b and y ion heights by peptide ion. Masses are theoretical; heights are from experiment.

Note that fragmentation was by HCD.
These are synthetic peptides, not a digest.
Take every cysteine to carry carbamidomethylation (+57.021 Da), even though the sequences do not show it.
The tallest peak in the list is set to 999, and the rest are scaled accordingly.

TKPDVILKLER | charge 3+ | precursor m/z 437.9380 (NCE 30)
mz=175.119 int=26 (y1)
mz=230.150 int=85 (b2)
mz=273.174 int=7 (y4++)
mz=304.162 int=15 (y2)
mz=329.716 int=11 (y5++)
mz=386.258 int=10 (y6++)
mz=417.246 int=58 (y3)
mz=435.792 int=100 (y7++)
mz=442.230 int=4 (b4)
mz=493.306 int=38 (y8++)
mz=504.826 int=1 (b9++)
mz=541.298 int=18 (b5)
mz=541.832 int=999 (y9++)
mz=545.341 int=92 (y4)
mz=605.880 int=8 (y10++)
mz=654.382 int=10 (b6)
mz=658.425 int=101 (y5)
mz=771.509 int=55 (y6)
mz=870.577 int=28 (y7)
mz=985.604 int=25 (y8)

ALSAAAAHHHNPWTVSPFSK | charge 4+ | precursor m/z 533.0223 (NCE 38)
mz=147.113 int=333 (y1)
mz=185.128 int=559 (b2)
mz=234.145 int=555 (y2)
mz=239.637 int=30 (y4++)
mz=272.160 int=67 (b3)
mz=381.213 int=142 (y3)
mz=476.250 int=33 (y8++)
mz=478.266 int=999 (y4)
mz=484.246 int=68 (b10++)
mz=524.777 int=144 (y9++)
mz=541.268 int=81 (b11++)
mz=565.298 int=658 (y5)
mz=650.328 int=48 (y11++)
mz=664.366 int=265 (y6)
mz=718.857 int=51 (y12++)
mz=765.414 int=636 (y7)
mz=787.387 int=68 (y13++)
mz=822.905 int=50 (y14++)
mz=858.424 int=54 (y15++)
mz=893.942 int=67 (y16++)
mz=951.493 int=162 (y8)
mz=967.486 int=37 (b10)
mz=1048.546 int=268 (y9)
mz=1081.529 int=37 (b11)
mz=1162.589 int=46 (y10)
mz=1299.648 int=69 (y11)

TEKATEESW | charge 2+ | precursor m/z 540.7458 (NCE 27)
mz=205.097 int=999 (y1)
mz=231.098 int=203 (b2)
mz=292.129 int=757 (y2)
mz=359.193 int=43 (b3)
mz=395.185 int=60 (b7++)
mz=421.172 int=37 (y3)
mz=430.230 int=118 (b4)
mz=438.701 int=59 (b8++)
mz=531.277 int=127 (b5)
mz=550.214 int=31 (y4)
mz=651.262 int=31 (y5)
mz=660.320 int=165 (b6)
mz=722.299 int=19 (y6)
mz=789.362 int=424 (b7)
mz=850.394 int=323 (y7)
mz=876.395 int=670 (b8)
mz=979.437 int=37 (y8)

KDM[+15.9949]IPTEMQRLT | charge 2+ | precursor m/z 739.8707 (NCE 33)
mz=120.066 int=55 (y1)
mz=244.129 int=90 (b2)
mz=389.251 int=22 (y3)
mz=391.165 int=90 (b3)
mz=488.250 int=35 (y8++)
mz=504.249 int=116 (b4)
mz=517.309 int=18 (y4)
mz=623.800 int=25 (b10++)
mz=648.350 int=86 (y5)
mz=680.342 int=26 (b11++)
mz=777.392 int=28 (y6)
mz=878.440 int=61 (y7)
mz=975.493 int=999 (y8)
mz=1088.577 int=86 (y9)
mz=1235.612 int=23 (y10)
mz=1350.639 int=27 (y11)

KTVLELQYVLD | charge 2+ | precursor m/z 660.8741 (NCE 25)
mz=134.045 int=35 (y1)
mz=230.150 int=5 (b2)
mz=247.129 int=907 (y2)
mz=329.218 int=34 (b3)
mz=346.197 int=54 (y3)
mz=406.747 int=61 (b7++)
mz=442.302 int=89 (b4)
mz=488.279 int=394 (b8++)
mz=509.261 int=60 (y4)
mz=537.813 int=481 (b9++)
mz=571.345 int=119 (b5)
mz=594.355 int=139 (b10++)
mz=637.319 int=40 (y5)
mz=684.429 int=87 (b6)
mz=750.403 int=26 (y6)
mz=812.488 int=269 (b7)
mz=975.551 int=503 (b8)
mz=992.530 int=7 (y8)
mz=1074.619 int=999 (b9)
mz=1187.703 int=18 (b10)

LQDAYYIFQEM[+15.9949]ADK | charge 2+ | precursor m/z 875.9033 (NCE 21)
mz=147.113 int=109 (y1)
mz=242.150 int=537 (b2)
mz=333.177 int=104 (y3)
mz=357.177 int=298 (b3)
mz=428.214 int=411 (b4)
mz=591.277 int=227 (b5)
mz=609.255 int=164 (y5)
mz=737.313 int=335 (y6)
mz=754.341 int=258 (b6)
mz=819.361 int=145 (y13++)
mz=884.382 int=766 (y7)
mz=997.466 int=475 (y8)
mz=1160.529 int=999 (y9)
mz=1323.593 int=519 (y10)
mz=1394.630 int=146 (y11)
mz=1509.657 int=661 (y12)